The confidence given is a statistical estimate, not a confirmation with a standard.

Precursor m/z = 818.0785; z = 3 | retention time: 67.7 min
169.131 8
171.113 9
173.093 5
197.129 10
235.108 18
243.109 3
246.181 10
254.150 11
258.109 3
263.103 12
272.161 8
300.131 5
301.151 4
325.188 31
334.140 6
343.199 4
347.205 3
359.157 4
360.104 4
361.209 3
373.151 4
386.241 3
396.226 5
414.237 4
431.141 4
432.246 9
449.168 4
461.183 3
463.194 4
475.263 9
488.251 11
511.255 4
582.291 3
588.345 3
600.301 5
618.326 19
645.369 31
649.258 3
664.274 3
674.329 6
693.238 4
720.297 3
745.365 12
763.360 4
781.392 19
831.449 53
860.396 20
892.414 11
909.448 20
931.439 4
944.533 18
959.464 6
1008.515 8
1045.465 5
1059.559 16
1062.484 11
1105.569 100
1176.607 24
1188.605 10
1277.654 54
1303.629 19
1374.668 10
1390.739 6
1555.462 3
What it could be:
1. GITAADAYGNQITAPVQYWADVK (99%)
Modifications: none
Theoretical neutral mass: 2451.2070 Da
Mass error: +2.7 ppm
Bond coverage: 17 of 22
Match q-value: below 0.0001
Peak annotations: y9 (1105.569); y11 (1277.654); b4-H2O (325.188); y10 (1176.607); y7 (909.448); y6 (781.392); y5 (618.326); int(AY) (235.108); int(PVQYWA) (745.365); y7-NH3 (892.414); b3-H2O (254.150); b11 (1062.484); int(PVQY) (488.251); int(PV) (197.129); y2 (246.181); y4 (432.246); b2 (171.113); b3 (272.161); y8 (1008.515); int(PVQYW) (674.329); y12 (1390.739); b11-NH3 (1045.465); int(TA) (173.093); b7 (600.301); int(GNQ) (300.131); b5-H2O (396.226); b8 (763.360); int(YGNQ) (463.194); b4 (343.199); int(TAAD) (359.157); int(WAD) (373.151); y5-NH3 2+ (301.151); b5 (414.237); b6-H2O (511.255); b7-H2O (582.291); a5 (386.241); y3 (361.209); int(AAD) (258.109); int(NQ) (243.109)
Probable co-eluting peptide: DFADEDIWGIQTAR (2+), giving b2 (263.103); b3 (334.140); y3 (347.205); b4 (449.168); y4 (475.263); y5 (588.345); y6 (645.369); b6 (693.238); y7 (831.449); y8 (944.533); y9 (1059.559); y10 (1188.605); y11 (1303.629); y12 (1374.668)

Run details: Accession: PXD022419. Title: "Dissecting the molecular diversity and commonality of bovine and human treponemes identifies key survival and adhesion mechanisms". Digestion enzyme: trypsin. Acquisition instrument: Q Exactive.